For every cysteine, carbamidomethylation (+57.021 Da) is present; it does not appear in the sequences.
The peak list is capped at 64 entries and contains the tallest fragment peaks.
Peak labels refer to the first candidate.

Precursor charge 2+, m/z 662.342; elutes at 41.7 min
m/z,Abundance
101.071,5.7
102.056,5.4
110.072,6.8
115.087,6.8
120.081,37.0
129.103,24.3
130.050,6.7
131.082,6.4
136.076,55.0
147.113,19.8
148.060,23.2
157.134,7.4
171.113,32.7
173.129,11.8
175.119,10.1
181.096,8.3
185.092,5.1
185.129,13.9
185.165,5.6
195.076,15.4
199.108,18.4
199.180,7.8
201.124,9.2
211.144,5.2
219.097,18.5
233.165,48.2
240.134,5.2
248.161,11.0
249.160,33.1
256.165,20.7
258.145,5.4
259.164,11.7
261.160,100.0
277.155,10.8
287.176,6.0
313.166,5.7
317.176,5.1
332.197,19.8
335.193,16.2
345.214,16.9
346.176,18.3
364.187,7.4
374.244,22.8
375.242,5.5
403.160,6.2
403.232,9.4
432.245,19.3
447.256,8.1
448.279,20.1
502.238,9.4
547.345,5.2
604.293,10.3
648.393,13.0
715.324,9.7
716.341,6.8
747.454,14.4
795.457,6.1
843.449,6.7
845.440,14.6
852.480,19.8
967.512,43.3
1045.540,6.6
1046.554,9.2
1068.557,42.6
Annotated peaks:
- 967.512: y9+
- 1068.557: y10+
- 120.081: Imm-F
- 129.103: y1-H2O+
- 448.279: y4+
- 852.480: y8+
- 147.113: y1+
- 335.193: y3+
- 648.393: y6+
- 248.161: y2+
- 131.082: a2+
- 795.457: y7+
- 547.345: y5+
Peptide call: GTPTDGFTVLSTK
Conf.: 99%
Chemical formula: C58H94N14O21
Calculated mass: 1322.6718 Da
Matched intensity: 26%
Bonds covered: 10 of 12
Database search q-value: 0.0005
Taxon: Mus musculus
Neutral mass: 1322.669 Da
Cleavage: one end was not made by the enzyme
Residues the ladder does not order: G1-P3

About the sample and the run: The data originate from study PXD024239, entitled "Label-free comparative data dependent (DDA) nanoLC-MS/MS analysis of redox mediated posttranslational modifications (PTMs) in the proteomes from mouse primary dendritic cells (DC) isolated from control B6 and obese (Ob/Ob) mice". Species of origin: Mus musculus. Proteins were digested with trypsin. The instrument used was Q Exactive HF.